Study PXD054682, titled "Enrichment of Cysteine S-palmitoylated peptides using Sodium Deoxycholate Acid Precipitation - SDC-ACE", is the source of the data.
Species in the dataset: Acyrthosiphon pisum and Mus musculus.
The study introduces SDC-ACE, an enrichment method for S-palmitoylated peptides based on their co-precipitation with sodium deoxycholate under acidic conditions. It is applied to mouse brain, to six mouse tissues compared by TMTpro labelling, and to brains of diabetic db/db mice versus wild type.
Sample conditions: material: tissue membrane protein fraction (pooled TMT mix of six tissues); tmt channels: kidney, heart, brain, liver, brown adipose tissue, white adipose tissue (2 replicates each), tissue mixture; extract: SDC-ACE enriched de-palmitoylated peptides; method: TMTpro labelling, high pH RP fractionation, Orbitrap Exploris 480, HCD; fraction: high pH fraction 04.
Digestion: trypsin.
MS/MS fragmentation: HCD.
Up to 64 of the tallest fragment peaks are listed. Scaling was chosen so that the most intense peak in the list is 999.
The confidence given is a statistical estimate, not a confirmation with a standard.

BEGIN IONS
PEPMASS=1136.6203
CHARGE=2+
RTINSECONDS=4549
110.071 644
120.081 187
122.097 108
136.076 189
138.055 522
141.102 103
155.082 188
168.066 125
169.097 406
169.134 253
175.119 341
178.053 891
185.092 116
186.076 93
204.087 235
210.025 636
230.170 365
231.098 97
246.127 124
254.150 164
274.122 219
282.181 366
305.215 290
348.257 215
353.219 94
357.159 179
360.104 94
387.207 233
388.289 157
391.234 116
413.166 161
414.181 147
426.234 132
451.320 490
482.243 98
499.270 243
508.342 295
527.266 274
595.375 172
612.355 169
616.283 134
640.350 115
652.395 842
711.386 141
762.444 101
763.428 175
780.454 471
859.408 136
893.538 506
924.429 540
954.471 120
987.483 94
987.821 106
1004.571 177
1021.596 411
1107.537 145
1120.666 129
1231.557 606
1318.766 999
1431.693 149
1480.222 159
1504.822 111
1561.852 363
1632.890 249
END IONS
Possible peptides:
1. GPVC(cam)LLAGGEPTVQLQGSGK(tmtpro) [99%]
Formula: C92[13C]7H167N25[15N]2O31S; Monoisotopic mass: 2271.2218 Da; Precursor mass error: +1.9 ppm; Protein match: Glycerate kinase (Glyctk, Q8QZY2); Position in protein: 400-419; Species: Mus musculus; Neutral mass: 2271.226 Da
Annotated peaks: 155.082 = b2 | 254.150 = b3 | 305.215 = tag ion | 357.159 = int PVC(cam) | 387.207 = int C(cam)LL | 414.181 = b4 | 426.234 = int PTVQ | 451.320 = y1 | 499.270 = a5 | 508.342 = y2 | 527.266 = b5 | 595.375 = y3 | 612.355 = a6 | 640.350 = b6 | 652.395 = y4 | 711.386 = b7 | 762.444 = y5-H2O | 763.428 = y5-NH3 | 780.454 = y5 | 893.538 = y6 | 954.471 = b10 | 1004.571 = y7-NH3 | 1021.596 = y7 | 1120.666 = y8 | 1318.766 = y10 | 1504.822 = y12 | 1561.852 = y13 | 1632.890 = y14